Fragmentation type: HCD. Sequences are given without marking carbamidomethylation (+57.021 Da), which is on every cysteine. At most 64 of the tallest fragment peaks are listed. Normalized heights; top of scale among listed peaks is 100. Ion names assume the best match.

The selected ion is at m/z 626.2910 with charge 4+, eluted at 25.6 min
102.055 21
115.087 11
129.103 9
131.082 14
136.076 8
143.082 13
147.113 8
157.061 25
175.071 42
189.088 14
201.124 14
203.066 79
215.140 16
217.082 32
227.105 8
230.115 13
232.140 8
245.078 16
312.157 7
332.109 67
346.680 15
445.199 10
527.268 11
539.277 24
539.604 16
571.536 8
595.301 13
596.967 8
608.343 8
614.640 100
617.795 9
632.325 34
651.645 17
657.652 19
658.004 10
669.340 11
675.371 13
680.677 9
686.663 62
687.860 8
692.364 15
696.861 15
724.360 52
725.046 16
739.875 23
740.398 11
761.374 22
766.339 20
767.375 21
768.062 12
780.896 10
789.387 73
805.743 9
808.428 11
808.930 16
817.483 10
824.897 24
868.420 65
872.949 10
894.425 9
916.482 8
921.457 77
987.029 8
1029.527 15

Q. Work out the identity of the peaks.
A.
ion	m/z
immonium E	102.055
AA-28 internal	115.087
immonium Y	136.076
AA internal	143.082
a2	175.071
SE-28 internal	189.088
LS internal	201.124
b2	203.066
SE internal	217.082
EP internal	227.105
y2	232.140
DE internal	245.078
b3	332.109
y6(2+)	346.680
b4	445.199
y14(3+)	539.277
y5	595.301
y16(3+)	614.640
y17(3+)	657.652
y12(2+)	675.371
y18(3+)	686.663
y19(3+)	724.360
y13(2+)	739.875
b14-17(2+)	766.339
y20(3+)	767.375
y16(2+)	921.457

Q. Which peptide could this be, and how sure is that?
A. SDELSEPEHEAARPVYPPHEGR 0.90

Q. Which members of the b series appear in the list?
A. b2, b3 and b4.

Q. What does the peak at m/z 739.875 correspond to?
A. The peak at m/z 739.875 is the ion y13(2+), which here means the last 13 residues (EAARPVYPPHEGR), charge 2+.

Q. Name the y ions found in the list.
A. y2, y5, y6, y12, y13, y14, y16, y17, y18, y19 and y20.